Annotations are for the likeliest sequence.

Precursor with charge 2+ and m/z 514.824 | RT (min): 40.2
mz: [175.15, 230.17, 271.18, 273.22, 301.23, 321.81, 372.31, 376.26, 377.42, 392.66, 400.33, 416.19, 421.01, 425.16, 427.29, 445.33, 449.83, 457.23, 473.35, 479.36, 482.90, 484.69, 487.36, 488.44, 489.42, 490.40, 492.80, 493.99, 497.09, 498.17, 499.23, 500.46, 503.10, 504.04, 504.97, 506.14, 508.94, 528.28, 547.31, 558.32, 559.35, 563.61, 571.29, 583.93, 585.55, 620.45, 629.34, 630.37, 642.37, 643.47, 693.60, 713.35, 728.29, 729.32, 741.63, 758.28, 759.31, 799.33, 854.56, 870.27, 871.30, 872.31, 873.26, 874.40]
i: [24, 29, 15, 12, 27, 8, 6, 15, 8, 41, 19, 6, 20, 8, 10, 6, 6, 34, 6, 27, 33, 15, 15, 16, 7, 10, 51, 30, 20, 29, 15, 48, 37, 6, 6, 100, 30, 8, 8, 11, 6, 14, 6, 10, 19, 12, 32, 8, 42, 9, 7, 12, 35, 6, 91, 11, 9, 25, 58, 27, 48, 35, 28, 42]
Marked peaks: 175.15 [y1] | 271.18 [y2-NH3] | 273.22 [a1] | 301.23 [b1] | 372.31 [a2] | 400.33 [b2] | 427.29 [y4-NH3] | 457.23 [b3] | 506.14 [prec-H2O²⁺] | 629.34 [y6] | 630.37 [y6 M+1] | 642.37 [b5] | 643.47 [b5 M+1] | 728.29 [y7] | 729.32 [y7 M+1] | 854.56 [b7]
Peptide: [TMT6plex]-AVGQGVLR
Estimated confidence: 0.99
Formula: C42[13C]4H82N13[15N]O12 | Residues the ladder does not order: Q4-G5, V6-L7

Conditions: The sample is from Homo sapiens. Conditions of this sample: run type: fraction series; material: hiPSC-derived pancreatic endocrine cells and adult pancreatic islets (mixed in TMT pool); extract: basic pH reversed-phase peptide fraction. Proteins were cut into peptides with trypsin. Run on Orbitrap Fusion, fragmented with CID. The fragment scans are low resolution (about ±0.5 m/z).